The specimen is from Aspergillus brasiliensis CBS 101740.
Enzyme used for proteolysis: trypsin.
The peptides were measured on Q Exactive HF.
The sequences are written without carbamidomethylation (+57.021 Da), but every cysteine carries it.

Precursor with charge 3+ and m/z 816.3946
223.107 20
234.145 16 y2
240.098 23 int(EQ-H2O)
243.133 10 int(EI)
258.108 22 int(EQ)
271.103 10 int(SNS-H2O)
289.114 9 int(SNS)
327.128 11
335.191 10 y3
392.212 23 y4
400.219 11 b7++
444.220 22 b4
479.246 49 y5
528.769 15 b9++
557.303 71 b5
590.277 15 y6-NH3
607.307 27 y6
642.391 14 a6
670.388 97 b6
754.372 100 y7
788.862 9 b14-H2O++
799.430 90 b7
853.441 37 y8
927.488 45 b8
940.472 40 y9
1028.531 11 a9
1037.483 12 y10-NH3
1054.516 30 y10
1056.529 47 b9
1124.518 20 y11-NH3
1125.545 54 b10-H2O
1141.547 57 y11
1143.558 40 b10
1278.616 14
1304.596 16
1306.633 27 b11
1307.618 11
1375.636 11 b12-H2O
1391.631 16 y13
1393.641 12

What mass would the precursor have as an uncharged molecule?
2446.162 Da, obtained as 3 × (m/z − 1.00728).

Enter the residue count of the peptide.
The peptide has 22 residues.

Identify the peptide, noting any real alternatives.
1) RASEILEQESYSNSVFQSGTSK (0.99)

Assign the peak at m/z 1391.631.
m/z 1391.631 is assigned as y13, that is, the last 13 residues (SYSNSVFQSGTSK), charge 1+.

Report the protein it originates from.
Nephrocystin 3-like N-terminal domain-containing protein (ASPBRDRAFT_211648, A0A1L9U3L0), residues 27 to 48.